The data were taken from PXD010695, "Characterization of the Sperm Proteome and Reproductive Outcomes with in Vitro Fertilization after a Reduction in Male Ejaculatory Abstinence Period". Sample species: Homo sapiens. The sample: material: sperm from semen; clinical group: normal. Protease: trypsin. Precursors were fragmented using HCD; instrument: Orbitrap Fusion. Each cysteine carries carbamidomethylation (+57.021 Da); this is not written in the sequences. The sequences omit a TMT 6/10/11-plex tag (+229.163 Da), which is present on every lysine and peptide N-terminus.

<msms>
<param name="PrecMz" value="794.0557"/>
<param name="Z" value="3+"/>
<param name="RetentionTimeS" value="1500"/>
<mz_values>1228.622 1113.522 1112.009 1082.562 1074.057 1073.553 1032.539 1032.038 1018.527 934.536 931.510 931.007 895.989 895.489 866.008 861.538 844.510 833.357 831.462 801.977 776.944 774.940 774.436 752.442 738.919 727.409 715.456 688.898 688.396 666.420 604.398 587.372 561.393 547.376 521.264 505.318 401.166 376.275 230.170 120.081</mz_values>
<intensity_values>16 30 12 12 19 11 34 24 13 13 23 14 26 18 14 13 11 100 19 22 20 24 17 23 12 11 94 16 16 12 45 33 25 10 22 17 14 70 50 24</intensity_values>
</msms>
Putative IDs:
1) YFTREDEGCYDPLEK (prob. 0.90)
Mods: only the fixed ones
Monoisotopic mass: 2379.1459 Da
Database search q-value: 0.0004
From protein: Carboxypeptidase Z (CPZ, Q66K79)
Protein positions: 149-163
Taxon: Homo sapiens
Matched peaks: 120.081 -> imm F, 230.170 -> cleaved tag, 376.275 -> y1, 505.318 -> y2, 521.264 -> b6²⁺, 715.456 -> y4, 833.357 -> b11²⁺